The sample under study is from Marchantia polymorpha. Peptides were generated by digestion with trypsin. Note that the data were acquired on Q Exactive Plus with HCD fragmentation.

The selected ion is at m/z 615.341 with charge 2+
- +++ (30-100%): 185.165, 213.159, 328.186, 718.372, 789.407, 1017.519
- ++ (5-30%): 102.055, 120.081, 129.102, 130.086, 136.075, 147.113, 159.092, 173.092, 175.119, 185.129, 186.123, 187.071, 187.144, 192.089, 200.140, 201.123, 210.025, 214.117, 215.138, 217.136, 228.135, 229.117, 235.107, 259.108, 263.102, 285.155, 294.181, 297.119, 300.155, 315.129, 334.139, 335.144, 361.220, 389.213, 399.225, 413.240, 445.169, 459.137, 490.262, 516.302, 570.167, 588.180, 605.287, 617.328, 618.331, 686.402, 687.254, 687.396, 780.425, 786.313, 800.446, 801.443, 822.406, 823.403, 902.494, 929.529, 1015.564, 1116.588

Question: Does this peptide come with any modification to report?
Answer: Modifications to report: none.

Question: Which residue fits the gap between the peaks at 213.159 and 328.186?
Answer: Between the peaks lies a gap of 115.027, matching aspartate (D), for which the residue mass is 115.027.

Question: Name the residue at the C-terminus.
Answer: Arginine, written R.

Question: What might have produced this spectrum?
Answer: LVDLALDEVSR
Chance of being right: 0.99

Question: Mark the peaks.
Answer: 102.055 is imm(E), 175.119 is y1, 185.129 is int(LA), 185.165 is a2, 201.123 is int(DL-CO), 213.159 is b2, 229.117 is int(DL), 300.155 is int(DLA), 328.186 is b3, 361.220 is y3, 399.225 is int(VDLA), 413.240 is int(DLAL), 490.262 is y4, 605.287 is y5, 718.372 is y6, 789.407 is y7, 902.494 is y8, 1017.519 is y9, 1116.588 is y10

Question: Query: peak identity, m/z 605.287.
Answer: At m/z 605.287: y5, corresponding to the last 5 residues (DEVSR), charge 1+.

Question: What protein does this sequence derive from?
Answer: Peptidase M16 N-terminal domain-containing protein (Mp_3g01210, A0AAF6AW87), residues 855 to 865 (not unique: other genes encoding it, 1).

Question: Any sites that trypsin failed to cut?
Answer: The peptide contains none.

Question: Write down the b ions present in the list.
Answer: b2 and b3.